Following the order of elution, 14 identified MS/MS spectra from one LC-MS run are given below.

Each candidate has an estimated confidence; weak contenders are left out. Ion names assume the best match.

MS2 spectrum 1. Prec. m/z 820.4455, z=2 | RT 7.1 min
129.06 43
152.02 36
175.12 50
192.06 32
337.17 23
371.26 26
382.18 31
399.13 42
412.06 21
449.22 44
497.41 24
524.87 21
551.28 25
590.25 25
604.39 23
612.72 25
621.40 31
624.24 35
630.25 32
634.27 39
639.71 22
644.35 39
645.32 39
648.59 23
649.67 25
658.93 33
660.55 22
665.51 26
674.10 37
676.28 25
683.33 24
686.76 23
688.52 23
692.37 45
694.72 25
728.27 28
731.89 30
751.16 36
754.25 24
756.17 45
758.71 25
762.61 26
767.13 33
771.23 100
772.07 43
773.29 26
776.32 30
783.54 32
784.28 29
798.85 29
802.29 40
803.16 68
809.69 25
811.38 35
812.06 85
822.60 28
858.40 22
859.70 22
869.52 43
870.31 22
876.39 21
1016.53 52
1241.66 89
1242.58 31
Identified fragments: 449.22 -> y4+ | 674.10 -> y6+ | 771.23 -> y7+ | 858.40 -> y8+ | 1016.53 -> y10+ | 1241.66 -> y12+ | 621.40 -> y12++ | 399.13 -> b4+ | 624.24 -> b6+ | 869.52 -> b9+ | 129.06 -> y1-H2O+ | 754.25 -> y7-NH3+ | 382.18 -> b4-NH3+ | 371.26 -> a4+ | 683.33 -> a7+ | 811.38 -> precursor-H2O++ | 772.07 -> y7+ isotope | 1242.58 -> y12+ isotope
Possible sequences:
1. KAAQPKSASPPQSQSK (prob. 99%)
Mods: none
Residues the ladder does not order: K1-Q4, P5-K6, S7-A8, P11-Q12, S13-K16

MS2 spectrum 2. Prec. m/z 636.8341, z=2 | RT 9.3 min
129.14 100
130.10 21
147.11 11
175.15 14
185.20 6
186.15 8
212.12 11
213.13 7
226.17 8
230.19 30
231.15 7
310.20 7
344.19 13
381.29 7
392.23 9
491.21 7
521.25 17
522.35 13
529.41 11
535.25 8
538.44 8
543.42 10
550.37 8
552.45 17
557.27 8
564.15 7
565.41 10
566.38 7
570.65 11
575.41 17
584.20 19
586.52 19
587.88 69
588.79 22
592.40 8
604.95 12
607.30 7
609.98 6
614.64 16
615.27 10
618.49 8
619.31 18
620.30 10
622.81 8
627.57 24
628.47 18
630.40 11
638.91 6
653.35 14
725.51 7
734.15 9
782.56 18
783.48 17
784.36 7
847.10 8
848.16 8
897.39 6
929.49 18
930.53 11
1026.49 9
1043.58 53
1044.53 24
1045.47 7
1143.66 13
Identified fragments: 147.11 -> y1+ | 310.20 -> y2+ | 381.29 -> y3+ | 653.35 -> y6+ | 782.56 -> y7+ | 929.49 -> y8+ | 1043.58 -> y9+ | 586.52 -> y10++ | 230.19 -> b2+ | 344.19 -> b3+ | 491.21 -> b4+ | 129.14 -> y1-H2O+ | 1026.49 -> y9-NH3+ | 212.12 -> b2-H2O+ | 930.53 -> y8+ isotope | 1044.53 -> y9+ isotope
Possible sequences:
1. TKNFESGKAYK (prob. 99%)
Mods: none
Protein: Synaptosomal-associated protein (SNAP23, A0A287AHK8)
Position in protein: 101-111
Residues the ladder does not order: S6-K8

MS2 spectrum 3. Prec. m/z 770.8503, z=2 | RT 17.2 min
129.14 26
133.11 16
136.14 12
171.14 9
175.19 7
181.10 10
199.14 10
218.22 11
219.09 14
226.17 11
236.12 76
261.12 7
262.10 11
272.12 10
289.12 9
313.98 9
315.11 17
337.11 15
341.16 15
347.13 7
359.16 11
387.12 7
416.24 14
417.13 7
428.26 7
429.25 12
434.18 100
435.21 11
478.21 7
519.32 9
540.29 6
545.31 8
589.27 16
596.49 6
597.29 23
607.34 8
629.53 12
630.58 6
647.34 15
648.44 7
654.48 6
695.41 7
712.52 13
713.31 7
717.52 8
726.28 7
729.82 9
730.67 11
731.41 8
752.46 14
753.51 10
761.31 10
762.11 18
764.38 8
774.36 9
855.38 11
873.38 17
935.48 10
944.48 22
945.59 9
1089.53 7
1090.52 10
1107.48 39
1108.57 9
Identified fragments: 236.12 -> y2+ | 337.11 -> y3+ | 434.18 -> y4+ | 597.29 -> y5+ | 589.27 -> b5+ | 774.36 -> b7+ | 873.38 -> b8+ | 944.48 -> b9+ | 1107.48 -> b10+ | 219.09 -> y2-NH3+ | 935.48 -> y9-NH3+ | 315.11 -> b3-H2O+ | 855.38 -> b8-H2O+ | 1089.53 -> b10-H2O+ | 1090.52 -> b10-NH3+ | 762.11 -> precursor-H2O++ | 136.14 -> immonium Y | 435.21 -> y4+ isotope | 945.59 -> b9+ isotope | 1108.57 -> b10+ isotope
Possible sequences:
1. ATC(cam)QQGKVAYPTC(cam)G (prob. 99%)
Mods: carbamidomethylation on C3 and carbamidomethylation on C13
Residues the ladder does not order: A1-Q5, G6-K7, C13-G14

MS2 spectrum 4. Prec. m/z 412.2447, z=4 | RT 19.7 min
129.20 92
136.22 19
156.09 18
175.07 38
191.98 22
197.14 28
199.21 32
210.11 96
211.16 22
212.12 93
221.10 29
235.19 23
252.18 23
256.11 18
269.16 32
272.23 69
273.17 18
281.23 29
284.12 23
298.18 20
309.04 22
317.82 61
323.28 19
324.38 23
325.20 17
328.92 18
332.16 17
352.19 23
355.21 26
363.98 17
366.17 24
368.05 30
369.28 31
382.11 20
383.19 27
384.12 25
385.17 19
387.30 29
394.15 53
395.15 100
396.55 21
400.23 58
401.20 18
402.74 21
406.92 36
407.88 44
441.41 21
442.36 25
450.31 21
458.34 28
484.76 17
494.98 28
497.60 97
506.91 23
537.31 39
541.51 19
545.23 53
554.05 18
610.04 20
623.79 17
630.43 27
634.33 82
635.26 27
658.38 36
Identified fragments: 175.07 -> y1+ | 272.23 -> y2+ | 400.23 -> y3+ | 537.31 -> y4+ | 634.33 -> y5+ | 317.82 -> y5++ | 494.98 -> y8++ | 497.60 -> y13+++ | 387.30 -> b3+ | 458.34 -> b4+ | 545.23 -> b5+ | 658.38 -> b6+ | 394.15 -> b7++ | 450.31 -> b8++ | 506.91 -> b9++ | 623.79 -> b11++ | 383.19 -> y3-NH3+ | 129.20 -> a1+ | 269.16 -> b2-NH3+ or y4++ | 630.43 -> y11++ or a6+ | 407.88 -> precursor-H2O++++ | 401.20 -> y3+ isotope | 635.26 -> y5+ isotope
Possible sequences:
1. RETASLKLLPHQPR (prob. 99%)
Mods: none
Protein: Na(+)/H(+) exchange regulatory cofactor NHE-RF3 (PDZK1, A0A4X1SL02)
Position in protein: 245-258
Residues the ladder does not order: E2-T3

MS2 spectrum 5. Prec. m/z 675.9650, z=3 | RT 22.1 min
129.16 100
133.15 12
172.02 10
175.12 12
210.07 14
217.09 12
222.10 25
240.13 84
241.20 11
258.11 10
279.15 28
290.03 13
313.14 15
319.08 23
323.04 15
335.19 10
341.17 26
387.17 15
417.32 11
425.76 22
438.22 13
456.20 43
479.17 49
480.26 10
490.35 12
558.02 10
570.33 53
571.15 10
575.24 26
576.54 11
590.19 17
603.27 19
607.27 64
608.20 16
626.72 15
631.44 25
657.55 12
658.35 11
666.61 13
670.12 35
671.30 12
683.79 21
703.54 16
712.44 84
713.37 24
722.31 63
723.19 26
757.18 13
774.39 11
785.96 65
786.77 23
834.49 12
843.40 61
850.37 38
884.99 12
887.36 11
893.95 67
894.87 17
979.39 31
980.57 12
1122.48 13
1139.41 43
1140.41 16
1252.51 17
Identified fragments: 175.12 -> y1+ | 335.19 -> y2+ | 479.17 -> y4+ | 607.27 -> y5+ | 722.31 -> y6+ | 850.37 -> y7+ | 425.76 -> y7++ | 979.39 -> y8+ | 490.35 -> y8++ | 1139.41 -> y9+ | 570.33 -> y9++ | 1252.51 -> y10+ | 626.72 -> y10++ | 683.79 -> y11++ | 712.44 -> y12++ | 785.96 -> y13++ | 843.40 -> y14++ | 893.95 -> y15++ | 240.13 -> b2+ | 341.17 -> b3+ | 456.20 -> b4+ | 603.27 -> b5+ | 887.36 -> b8+ | 590.19 -> y5-NH3+ | 834.49 -> y14-H2O++ | 884.99 -> y15-H2O++ | 222.10 -> b2-H2O+ | 438.22 -> b4-H2O+ | 313.14 -> a3+ | 575.24 -> a5+ | 774.39 -> b7+ or b13++ | 670.12 -> precursor-H2O+++ | 480.26 -> y4+ isotope | 608.20 -> y5+ isotope | 723.19 -> y6+ isotope | 980.57 -> y8+ isotope | 1140.41 -> y9+ isotope
Possible sequences:
1. (pyro)-QKTDFGNIC(cam)EKDQGSC(cam)R (prob. 99%)
Mods: cyclisation to pyroglutamate on the N-terminus, carbamidomethylation on C9 and carbamidomethylation on C16
Residues the ladder does not order: Q1-K2, G14-S15

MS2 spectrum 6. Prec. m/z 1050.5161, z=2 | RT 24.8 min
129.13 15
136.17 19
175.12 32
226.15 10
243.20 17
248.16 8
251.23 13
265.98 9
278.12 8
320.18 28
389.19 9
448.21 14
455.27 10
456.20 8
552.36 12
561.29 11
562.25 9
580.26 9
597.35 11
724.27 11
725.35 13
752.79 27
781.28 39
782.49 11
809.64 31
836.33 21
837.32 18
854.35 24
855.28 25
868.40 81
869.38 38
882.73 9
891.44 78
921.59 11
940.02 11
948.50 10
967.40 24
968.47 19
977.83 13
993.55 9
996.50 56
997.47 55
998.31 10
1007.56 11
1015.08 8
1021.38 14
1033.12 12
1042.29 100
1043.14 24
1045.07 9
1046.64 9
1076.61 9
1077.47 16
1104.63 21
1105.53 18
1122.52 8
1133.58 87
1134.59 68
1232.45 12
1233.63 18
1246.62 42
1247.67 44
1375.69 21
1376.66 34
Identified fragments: 175.12 -> y1+ | 448.21 -> y4+ | 561.29 -> y5+ | 724.27 -> y6+ | 781.28 -> y7+ | 868.40 -> y8+ | 996.50 -> y9+ | 1133.58 -> y10+ | 1246.62 -> y11+ | 1375.69 -> y12+ | 809.64 -> y14++ | 891.44 -> y15++ | 948.50 -> y16++ | 320.18 -> b3+ | 597.35 -> b5+ | 725.35 -> b6+ | 854.35 -> b7+ | 967.40 -> b8+ | 1104.63 -> b9+ | 1376.66 -> b12+ | 580.26 -> b5-NH3+ | 836.33 -> b7-H2O+ | 455.27 -> a4+ | 136.17 -> immonium Y | 869.38 -> y8+ isotope | 968.47 -> b8+ isotope | 1105.53 -> b9+ isotope | 1134.59 -> y10+ isotope
Possible sequences:
1. FGDYNKELHKSGYLGSER (prob. 99%)
Mods: none
Residues the ladder does not order: F1-G2, G15-E17

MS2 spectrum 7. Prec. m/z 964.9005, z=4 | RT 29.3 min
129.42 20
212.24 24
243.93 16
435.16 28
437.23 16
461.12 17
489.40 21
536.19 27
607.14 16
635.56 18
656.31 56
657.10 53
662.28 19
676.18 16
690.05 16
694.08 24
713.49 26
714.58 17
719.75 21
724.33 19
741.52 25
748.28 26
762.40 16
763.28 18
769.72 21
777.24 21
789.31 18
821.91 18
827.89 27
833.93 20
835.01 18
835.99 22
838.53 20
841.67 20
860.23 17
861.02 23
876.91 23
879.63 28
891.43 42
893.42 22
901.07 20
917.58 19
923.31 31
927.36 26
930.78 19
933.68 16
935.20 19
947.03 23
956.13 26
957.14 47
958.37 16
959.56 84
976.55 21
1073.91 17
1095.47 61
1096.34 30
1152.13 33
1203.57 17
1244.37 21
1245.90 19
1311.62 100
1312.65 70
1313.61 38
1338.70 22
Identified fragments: 435.16 -> y3+ | 893.42 -> y7+ | 1311.62 -> y11+ | 656.31 -> y11++ | 891.43 -> y16++ | 763.28 -> b6+ | 923.31 -> b7+ | 1095.47 -> b18++ or y19++ | 1312.65 -> y11+ isotope
Possible sequences:
1. TKDC(cam)EEC(cam)TC(cam)GQDAISC(cam)C(cam)NTAAIPTGYDTNKC(cam)QK (prob. 90%)
Mods: carbamidomethylation on C4, carbamidomethylation on C7, carbamidomethylation on C9, carbamidomethylation on C16, carbamidomethylation on C17 and carbamidomethylation on C31
Residues the ladder does not order: T1-E6, T8-C17, N18-I22, P23-Y26, D27-K30, C31-K33

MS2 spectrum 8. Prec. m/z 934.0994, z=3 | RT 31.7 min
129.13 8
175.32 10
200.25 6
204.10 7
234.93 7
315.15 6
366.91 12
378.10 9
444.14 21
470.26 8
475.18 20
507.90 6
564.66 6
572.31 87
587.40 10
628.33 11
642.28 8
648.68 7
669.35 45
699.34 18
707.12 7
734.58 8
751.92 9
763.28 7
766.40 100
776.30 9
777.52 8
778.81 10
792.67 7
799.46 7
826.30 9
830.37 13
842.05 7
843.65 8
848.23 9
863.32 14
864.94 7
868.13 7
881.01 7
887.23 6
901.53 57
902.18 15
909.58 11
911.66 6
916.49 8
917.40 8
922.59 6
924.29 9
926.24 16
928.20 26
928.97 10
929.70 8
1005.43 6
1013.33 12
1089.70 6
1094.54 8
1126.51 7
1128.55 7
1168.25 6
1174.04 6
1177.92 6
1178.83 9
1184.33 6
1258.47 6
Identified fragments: 204.10 -> y2+ | 572.31 -> y6+ | 830.37 -> y8+ | 887.23 -> y9+ | 444.14 -> y9++ | 778.81 -> y15++ | 129.13 -> y1-H2O+
Possible sequences:
1. SC(cam)QM(ox)EFEEGMVEGRARGEELAALGK (prob. 85%)
Mods: carbamidomethylation on C2 and oxidation on M4
Residues the ladder does not order: S1-M10, V11-R16, L20-L23, G24-K25

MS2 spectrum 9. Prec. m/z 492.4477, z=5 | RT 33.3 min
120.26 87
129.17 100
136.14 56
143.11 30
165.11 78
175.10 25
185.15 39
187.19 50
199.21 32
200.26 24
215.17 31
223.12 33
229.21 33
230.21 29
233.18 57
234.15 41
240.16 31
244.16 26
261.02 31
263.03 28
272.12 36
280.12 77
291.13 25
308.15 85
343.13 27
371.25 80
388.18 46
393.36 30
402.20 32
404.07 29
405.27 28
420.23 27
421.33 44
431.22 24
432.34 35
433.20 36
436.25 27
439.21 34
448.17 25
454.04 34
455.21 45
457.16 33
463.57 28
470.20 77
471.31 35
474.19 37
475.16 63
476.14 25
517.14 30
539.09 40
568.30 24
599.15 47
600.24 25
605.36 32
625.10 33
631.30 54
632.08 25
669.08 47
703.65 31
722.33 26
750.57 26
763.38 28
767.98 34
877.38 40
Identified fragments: 234.15 -> y2+ | 371.25 -> y3+ | 605.36 -> y5+ | 763.38 -> y7+ | 877.38 -> y8+ | 539.09 -> y10++ | 767.98 -> y14++ | 308.15 -> b2+ | 455.21 -> b3+ | 568.30 -> b4+ | 129.17 -> y1-H2O+ | 280.12 -> a2+ | 120.26 -> immonium F | 136.14 -> immonium Y
Possible sequences:
1. FC(cam)FLVEKQC(cam)AVAKNSAAYHSK (prob. 99%)
Mods: carbamidomethylation on C2 and carbamidomethylation on C9
Residues the ladder does not order: F1-C2, V5-K7, Q8-V11, A12-K13, S15-A16, A17-Y18, S20-K21

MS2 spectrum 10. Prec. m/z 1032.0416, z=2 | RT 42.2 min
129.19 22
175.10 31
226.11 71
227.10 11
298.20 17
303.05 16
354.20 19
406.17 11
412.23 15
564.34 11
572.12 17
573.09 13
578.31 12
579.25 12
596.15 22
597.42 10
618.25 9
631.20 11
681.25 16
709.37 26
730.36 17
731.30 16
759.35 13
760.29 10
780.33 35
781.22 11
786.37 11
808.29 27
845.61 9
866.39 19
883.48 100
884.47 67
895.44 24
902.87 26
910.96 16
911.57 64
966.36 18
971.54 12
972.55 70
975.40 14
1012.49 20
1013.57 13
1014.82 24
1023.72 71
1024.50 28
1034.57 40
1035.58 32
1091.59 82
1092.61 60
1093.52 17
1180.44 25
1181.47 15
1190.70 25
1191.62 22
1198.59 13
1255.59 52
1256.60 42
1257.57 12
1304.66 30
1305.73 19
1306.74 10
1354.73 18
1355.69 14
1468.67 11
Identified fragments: 175.10 -> y1+ | 564.34 -> y4+ | 1034.57 -> y9+ | 1091.59 -> y10+ | 1190.70 -> y11+ | 1304.66 -> y12+ | 910.96 -> y16++ | 759.35 -> b7+ | 972.55 -> b9+ | 226.11 -> b3-NH3+ | 578.31 -> b6-H2O+ | 1012.49 -> b10-NH3+ | 1354.73 -> b14-NH3+ | 1013.57 -> b10-NH3+ isotope | 1035.58 -> y9+ isotope | 1092.61 -> y10+ isotope | 1191.62 -> y11+ isotope | 1305.73 -> y12+ isotope | 1355.69 -> b14-NH3+ isotope
Possible sequences:
1. GGQPKQYNVGPSASQYLLR (prob. 99%)
Mods: none
Residues the ladder does not order: G1-Q3, P4-Y7, P11-Q15, Y16-L18

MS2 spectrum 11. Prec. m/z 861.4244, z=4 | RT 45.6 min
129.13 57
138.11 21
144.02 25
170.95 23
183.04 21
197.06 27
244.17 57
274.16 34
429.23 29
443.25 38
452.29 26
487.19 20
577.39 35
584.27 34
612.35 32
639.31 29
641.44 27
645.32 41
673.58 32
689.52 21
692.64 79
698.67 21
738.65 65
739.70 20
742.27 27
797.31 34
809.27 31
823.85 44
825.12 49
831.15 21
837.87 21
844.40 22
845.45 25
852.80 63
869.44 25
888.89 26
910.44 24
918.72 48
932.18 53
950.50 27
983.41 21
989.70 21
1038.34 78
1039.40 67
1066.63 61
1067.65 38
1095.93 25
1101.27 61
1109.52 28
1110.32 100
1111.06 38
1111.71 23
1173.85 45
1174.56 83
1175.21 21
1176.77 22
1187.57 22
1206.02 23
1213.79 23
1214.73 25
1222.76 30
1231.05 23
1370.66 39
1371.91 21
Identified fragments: 244.17 -> y2+ | 443.25 -> y4+ | 641.44 -> y11++ | 932.18 -> y16++ | 989.70 -> y17++ | 692.64 -> y18+++ | 1066.63 -> y19++ | 1110.32 -> y20++ | 1173.85 -> y22++ | 1231.05 -> y23++ | 869.44 -> b9+ | 129.13 -> y1-H2O+ | 910.44 -> y8-NH3+ | 183.04 -> b2-H2O+ | 584.27 -> b6-H2O+ | 487.19 -> a5+ | 1038.34 -> y18++ or b21++
Possible sequences:
1. LSAQDSAPVLNGASGPDSEDYSPWAERKAAQPK (prob. 90%)
Mods: none
Residues the ladder does not order: L1-V9, G12-A13, S18-S22, P23-A29, A30-Q31, P32-K33

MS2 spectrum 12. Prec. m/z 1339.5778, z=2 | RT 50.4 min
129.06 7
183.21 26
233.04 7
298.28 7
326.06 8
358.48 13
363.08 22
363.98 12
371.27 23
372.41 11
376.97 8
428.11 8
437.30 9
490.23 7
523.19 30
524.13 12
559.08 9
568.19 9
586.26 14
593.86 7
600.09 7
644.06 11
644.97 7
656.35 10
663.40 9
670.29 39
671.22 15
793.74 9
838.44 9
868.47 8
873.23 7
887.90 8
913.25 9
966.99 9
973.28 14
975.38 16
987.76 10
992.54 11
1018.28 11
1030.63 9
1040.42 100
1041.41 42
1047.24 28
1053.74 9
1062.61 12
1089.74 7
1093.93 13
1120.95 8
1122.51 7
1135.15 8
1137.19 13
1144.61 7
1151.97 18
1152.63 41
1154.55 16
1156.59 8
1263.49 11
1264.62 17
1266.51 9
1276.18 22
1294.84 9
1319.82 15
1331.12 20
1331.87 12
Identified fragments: 363.08 -> y3+ | 523.19 -> y4+ | 670.29 -> y5+ | 1040.42 -> y8+ | 1154.55 -> y9+ | 887.90 -> y15++ | 966.99 -> y17++ | 1151.97 -> y20++ | 586.26 -> b5+ | 1018.28 -> b9+ | 868.47 -> b16++ | 129.06 -> y1-H2O+ | 568.19 -> b5-H2O+ | 233.04 -> a2+ | 524.13 -> y4+ isotope | 671.22 -> y5+ isotope | 1041.41 -> y8+ isotope
Possible sequences:
1. EMDPIC(cam)GTNGKSYANPC(cam)IFC(cam)SEK (prob. 99%)
Mods: carbamidomethylation on C6, carbamidomethylation on C17 and carbamidomethylation on C20
Residues the ladder does not order: E1-D3, P4-I5, G7-T8, G10-A14, C17-I18, S21-K23

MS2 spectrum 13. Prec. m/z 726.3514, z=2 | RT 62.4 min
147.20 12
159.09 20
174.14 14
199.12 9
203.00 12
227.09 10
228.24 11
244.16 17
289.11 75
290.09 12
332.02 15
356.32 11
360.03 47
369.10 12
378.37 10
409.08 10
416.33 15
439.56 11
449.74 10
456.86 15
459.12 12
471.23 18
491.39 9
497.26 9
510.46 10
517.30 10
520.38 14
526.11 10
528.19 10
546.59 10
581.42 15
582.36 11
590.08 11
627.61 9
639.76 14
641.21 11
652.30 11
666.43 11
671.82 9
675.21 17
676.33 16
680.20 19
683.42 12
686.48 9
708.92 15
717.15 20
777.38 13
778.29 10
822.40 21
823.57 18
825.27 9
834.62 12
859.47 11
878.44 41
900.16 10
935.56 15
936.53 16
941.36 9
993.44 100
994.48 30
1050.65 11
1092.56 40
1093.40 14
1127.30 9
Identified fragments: 416.33 -> y3+ | 676.33 -> y5+ | 777.38 -> y6+ | 878.44 -> y7+ | 993.44 -> y8+ | 497.26 -> y8++ | 1092.56 -> y9+ | 174.14 -> b1+ | 289.11 -> b2+ | 360.03 -> b3+ | 459.12 -> b4+ | 675.21 -> b6+ | 332.02 -> a3+ | 639.76 -> y11++ or b11++ | 994.48 -> y8+ isotope | 1093.40 -> y9+ isotope
Possible sequences:
1. (ac)-MDAVDTTMEKLR (prob. 99%)
Mods: acetylation on the N-terminus
Protein: Calcyphosin (CAPS, A0A8D0JQJ6)
Position in protein: 1-12
Residues the ladder does not order: M8-E9, K10-R12

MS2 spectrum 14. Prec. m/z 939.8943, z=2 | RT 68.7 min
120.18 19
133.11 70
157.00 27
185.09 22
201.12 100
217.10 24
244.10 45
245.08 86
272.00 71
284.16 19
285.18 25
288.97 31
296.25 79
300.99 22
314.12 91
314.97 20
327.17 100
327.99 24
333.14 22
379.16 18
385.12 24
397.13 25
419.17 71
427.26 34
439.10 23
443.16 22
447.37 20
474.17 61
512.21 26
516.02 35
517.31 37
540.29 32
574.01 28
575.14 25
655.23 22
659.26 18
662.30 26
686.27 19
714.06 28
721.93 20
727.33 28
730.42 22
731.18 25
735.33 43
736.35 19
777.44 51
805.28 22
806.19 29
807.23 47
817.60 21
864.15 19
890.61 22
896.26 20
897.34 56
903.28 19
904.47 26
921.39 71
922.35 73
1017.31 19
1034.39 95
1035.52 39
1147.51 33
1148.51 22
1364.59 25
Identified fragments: 133.11 -> y1+ | 327.17 -> y3+ | 474.17 -> y4+ | 735.33 -> y6+ | 806.19 -> y7+ | 921.39 -> y8+ | 1034.39 -> y9+ | 1147.51 -> y10+ | 731.18 -> y13++ | 272.00 -> b2+ | 419.17 -> b3+ | 516.02 -> b4+ | 903.28 -> y8-H2O+ | 1017.31 -> y9-NH3+ | 721.93 -> y13-H2O++ | 714.06 -> b6-H2O+ | 244.10 -> a2+ | 120.18 -> immonium F | 736.35 -> y6+ isotope | 1035.52 -> y9+ isotope | 1148.51 -> y10+ isotope
Possible sequences:
1. (pyro)-QC(cam)FPSELLDAC(cam)TFHGN (prob. 99%)
Mods: cyclisation to pyroglutamate on the N-terminus, carbamidomethylation on C2 and carbamidomethylation on C11
Residues the ladder does not order: Q1-C2, S5-E6, C11-T12, H14-G15

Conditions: The sample was obtained from Sus scrofa domesticus. Sample conditions: strain: Duroc; material: seminal plasma extracellular vesicles; method: nano-LC C18, Orbitrap Fusion Lumos, positive mode, data-dependent acquisition. Proteins were digested with trypsin. Fragmentation type: HCD. Fragment m/z values are accurate only to about 0.5.